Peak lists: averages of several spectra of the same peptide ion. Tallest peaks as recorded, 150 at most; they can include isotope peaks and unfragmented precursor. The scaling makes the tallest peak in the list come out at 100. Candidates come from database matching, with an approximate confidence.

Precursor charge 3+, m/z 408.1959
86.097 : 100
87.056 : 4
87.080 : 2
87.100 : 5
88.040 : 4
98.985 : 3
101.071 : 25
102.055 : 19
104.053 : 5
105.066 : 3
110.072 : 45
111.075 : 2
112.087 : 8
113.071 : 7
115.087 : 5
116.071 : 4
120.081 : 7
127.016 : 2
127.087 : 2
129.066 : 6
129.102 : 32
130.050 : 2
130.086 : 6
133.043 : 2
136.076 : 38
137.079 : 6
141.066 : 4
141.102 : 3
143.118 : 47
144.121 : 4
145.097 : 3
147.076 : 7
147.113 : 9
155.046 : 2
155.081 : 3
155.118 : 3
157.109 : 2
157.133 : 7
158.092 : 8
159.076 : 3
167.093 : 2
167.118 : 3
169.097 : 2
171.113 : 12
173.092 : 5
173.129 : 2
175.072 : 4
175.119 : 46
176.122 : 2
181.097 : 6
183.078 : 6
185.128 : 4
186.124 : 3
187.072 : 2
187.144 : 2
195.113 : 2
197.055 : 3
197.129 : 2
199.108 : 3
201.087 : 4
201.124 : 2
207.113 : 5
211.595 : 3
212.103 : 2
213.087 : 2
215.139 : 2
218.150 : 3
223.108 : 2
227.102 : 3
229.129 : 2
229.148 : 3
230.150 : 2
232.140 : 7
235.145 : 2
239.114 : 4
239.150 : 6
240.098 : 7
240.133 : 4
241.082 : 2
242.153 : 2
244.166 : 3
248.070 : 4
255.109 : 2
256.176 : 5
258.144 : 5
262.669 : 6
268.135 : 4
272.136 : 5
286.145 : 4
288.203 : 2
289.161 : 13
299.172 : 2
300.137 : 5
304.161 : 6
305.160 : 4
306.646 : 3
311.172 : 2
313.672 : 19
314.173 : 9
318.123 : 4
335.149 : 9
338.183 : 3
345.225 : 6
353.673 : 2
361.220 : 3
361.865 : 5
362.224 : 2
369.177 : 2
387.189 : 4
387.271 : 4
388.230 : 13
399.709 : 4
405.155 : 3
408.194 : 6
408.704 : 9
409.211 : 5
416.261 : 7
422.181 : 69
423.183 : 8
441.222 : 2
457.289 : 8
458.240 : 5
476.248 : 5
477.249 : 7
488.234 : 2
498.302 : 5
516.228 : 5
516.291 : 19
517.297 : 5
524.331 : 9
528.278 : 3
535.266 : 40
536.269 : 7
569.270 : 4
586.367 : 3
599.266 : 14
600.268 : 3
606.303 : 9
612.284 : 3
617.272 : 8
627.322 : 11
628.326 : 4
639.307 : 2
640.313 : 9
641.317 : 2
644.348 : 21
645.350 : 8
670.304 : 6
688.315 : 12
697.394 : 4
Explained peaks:
imm. L/I 86.097
imm. L/I iso1 87.100
imm. E 102.055
imm. R-17 112.087
imm. C(cam) 133.043
y1-18 157.109
y1-17 158.092
y1 175.119
y1 iso1 176.122
y3^2 211.595
b2-18 240.133
b2 258.144
y4^2 268.135
b5-18^2 300.137
y2-17 318.123
y2 335.149
b3-18 369.177
b3 387.189
y3-17 405.155
precursor^3 408.194
y3 422.181
y3 iso1 423.183
a4 488.234
b4 516.228
y4 535.266
y4 iso1 536.269
b5-18 599.266
b5-18 iso1 600.268
y5 606.303
b5 617.272
b6-18 670.304
b6 688.315
Possible peptides: {"KEEETALSC(cam)R": "99%"}
Monoisotopic mass: 1221.5660 Da
Share of listed intensity explained: 37%
Protein: Diguanylate cyclase DgcM (dgcM, P77302)
Protein positions: 80-89
Residues the ladder does not order: K1-E2

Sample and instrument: Sample origin: Escherichia coli. The method of fragmentation was HCD.